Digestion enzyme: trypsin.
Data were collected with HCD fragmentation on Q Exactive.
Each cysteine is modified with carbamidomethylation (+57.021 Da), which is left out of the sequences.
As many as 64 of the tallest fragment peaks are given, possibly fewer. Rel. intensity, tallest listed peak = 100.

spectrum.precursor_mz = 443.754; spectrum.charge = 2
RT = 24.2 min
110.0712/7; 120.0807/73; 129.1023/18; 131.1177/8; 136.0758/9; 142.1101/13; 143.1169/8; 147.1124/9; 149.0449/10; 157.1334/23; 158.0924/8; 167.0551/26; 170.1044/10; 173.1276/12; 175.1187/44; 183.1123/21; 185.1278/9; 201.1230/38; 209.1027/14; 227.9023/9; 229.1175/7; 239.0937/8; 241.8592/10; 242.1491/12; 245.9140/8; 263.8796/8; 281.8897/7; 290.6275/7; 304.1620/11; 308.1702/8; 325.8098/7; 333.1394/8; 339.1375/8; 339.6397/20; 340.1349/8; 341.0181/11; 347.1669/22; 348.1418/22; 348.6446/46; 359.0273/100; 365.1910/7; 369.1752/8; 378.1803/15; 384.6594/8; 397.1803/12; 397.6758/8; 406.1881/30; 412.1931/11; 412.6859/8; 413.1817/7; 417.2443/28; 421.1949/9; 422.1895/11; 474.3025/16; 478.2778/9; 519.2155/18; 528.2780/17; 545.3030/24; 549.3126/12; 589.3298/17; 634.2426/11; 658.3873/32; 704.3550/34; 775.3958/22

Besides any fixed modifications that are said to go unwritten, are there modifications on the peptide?
No reportable modification.

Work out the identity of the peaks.
175.12 y1; 304.16 y2; 417.24 y3; 545.30 y4; 658.39 y5; 229.12 b2; 158.09 y1-NH3; 528.28 y4-NH3; 201.12 a2

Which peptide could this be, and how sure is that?
EVLQIER (0.95)

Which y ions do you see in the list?
y1, y2, y3, y4 and y5.